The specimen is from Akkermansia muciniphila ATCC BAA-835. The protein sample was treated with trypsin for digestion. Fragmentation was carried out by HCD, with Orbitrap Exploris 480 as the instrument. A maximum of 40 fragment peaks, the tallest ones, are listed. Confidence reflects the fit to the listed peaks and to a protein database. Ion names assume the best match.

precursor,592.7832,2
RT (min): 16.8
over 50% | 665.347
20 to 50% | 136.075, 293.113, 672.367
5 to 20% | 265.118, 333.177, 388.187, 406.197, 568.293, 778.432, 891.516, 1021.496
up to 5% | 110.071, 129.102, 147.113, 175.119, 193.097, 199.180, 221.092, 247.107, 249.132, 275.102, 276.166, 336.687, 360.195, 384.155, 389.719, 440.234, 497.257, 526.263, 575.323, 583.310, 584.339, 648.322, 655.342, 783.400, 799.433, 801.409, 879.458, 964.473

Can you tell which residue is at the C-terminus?
That is lysine (K).

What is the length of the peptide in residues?
Its length is 10 residues.

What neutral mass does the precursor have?
In daltons, 1183.552, from (m/z − 1.00728) × 2.

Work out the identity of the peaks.
136.08,immonium Y
672.37,y6
1021.50,y9
801.41,y7
129.10,y1-18
221.09,b2
783.40,y7-18
964.47,y8
384.16,b3
193.10,a2
147.11,y1
336.69,y6^2+
655.34,y6-17
526.26,int PNSNL

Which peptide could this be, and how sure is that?
YGYEPNSNLK, probability 0.99
Likely interfering peptide: EYLLPAHQGR [z=2] - y1 175.12, b2 293.11, b3 406.20, y4 497.26, y5 568.29, y6 665.35, y7 778.43, y8 891.52